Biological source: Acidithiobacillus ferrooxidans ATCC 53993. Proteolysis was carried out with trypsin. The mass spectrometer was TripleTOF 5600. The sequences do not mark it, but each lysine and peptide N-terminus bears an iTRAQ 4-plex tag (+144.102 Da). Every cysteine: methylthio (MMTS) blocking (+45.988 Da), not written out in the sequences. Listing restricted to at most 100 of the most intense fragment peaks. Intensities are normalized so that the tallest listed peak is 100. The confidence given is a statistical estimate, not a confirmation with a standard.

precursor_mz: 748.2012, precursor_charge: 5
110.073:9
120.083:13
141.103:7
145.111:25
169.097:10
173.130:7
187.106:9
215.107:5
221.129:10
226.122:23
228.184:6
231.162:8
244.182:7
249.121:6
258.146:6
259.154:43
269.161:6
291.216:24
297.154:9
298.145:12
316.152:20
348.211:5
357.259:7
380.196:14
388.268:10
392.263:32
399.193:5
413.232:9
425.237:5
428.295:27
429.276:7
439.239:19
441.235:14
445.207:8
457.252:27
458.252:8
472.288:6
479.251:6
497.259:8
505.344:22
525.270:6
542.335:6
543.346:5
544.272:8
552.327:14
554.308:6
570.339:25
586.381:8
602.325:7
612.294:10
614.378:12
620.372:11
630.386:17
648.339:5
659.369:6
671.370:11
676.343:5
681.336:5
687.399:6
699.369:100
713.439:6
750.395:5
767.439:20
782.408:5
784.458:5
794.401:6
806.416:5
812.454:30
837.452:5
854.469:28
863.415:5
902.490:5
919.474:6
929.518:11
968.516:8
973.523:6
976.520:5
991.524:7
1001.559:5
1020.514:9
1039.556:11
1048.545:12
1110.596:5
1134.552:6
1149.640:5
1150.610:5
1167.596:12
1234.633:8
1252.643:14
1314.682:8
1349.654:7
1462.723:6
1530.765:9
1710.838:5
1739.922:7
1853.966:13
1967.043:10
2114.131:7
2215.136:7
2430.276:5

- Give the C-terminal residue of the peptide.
  Lysine [K].

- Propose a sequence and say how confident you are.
  NPTLEIPAGATVDVTFINTNKGFGHSFDITK, 99%

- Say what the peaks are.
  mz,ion
291.216,y1
392.263,y2
505.344,y3
620.372,y4
767.439,y5
854.469,y6
991.524,y7
1048.545,y8
1252.643,y10
1739.922,y13
1853.966,y14
1967.043,y15
2114.131,y16
2215.136,y17
259.154,b1
457.252,b3
570.339,b4
699.369,b5
812.454,b6
837.452,y6-NH3
973.523,y7-H2O
1234.633,y10-H2O
439.239,b3-H2O
552.327,b4-H2O
231.162,a1
542.335,a4
141.103,int. PA-CO
169.097,int. PA
221.129,int. TF-CO
249.121,int. TF
297.154,int. PAGA
441.235,int. PTLE
110.073,H immonium
120.083,F immonium
458.252,b3 M+1

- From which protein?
  Rusticyanin (rus, B7JAQ0), residues 93 to 123.

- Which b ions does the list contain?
  b1, b3, b4, b5 and b6.

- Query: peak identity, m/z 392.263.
  The identity of the m/z 392.263 peak is y2: the last 2 residues (TK), charge 1+.